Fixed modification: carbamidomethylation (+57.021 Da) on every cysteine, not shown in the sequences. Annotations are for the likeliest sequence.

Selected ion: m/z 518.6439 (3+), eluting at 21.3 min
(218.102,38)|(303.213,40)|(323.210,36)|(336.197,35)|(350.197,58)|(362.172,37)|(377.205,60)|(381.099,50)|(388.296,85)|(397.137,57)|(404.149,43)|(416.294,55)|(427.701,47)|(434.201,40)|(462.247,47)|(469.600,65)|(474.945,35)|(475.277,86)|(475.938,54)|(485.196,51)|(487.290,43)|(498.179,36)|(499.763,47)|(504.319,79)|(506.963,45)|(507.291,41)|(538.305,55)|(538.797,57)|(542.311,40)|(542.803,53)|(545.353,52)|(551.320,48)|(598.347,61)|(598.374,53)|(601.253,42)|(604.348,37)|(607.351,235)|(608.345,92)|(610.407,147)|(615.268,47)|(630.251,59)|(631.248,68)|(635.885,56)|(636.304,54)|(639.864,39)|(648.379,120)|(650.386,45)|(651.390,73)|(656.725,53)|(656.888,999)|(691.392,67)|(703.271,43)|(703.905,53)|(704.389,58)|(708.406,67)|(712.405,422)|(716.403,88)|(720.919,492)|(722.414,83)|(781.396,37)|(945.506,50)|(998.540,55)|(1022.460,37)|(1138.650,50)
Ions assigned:
303.213	y2 +KR
416.294	y3 +I
716.403	y6 +GNE
607.351	y10(2+)
656.888	y11(2+) +V
720.919	y12(2+) +Q
610.407	b5
350.197	y6-17(2+)
598.347	y10-18(2+)
648.379	y11-17(2+)
712.405	y12-17(2+)
323.210	b3-18
Candidate: LQVLRLDGNEIKR
Certainty: almost certain, 99%
Close rivals: n/a
Modified residues: none
Elemental formula: C67H120N22O20
Error: +3.2 ppm
Matched intensity: 50%
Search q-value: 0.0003
Precursor neutral mass: 1552.910 Da

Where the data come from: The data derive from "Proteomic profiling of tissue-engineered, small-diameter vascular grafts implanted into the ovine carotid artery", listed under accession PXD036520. Taxonomy: Ovis aries. Peptides were generated by digestion with trypsin. Instrument of acquisition: timsTOF Pro.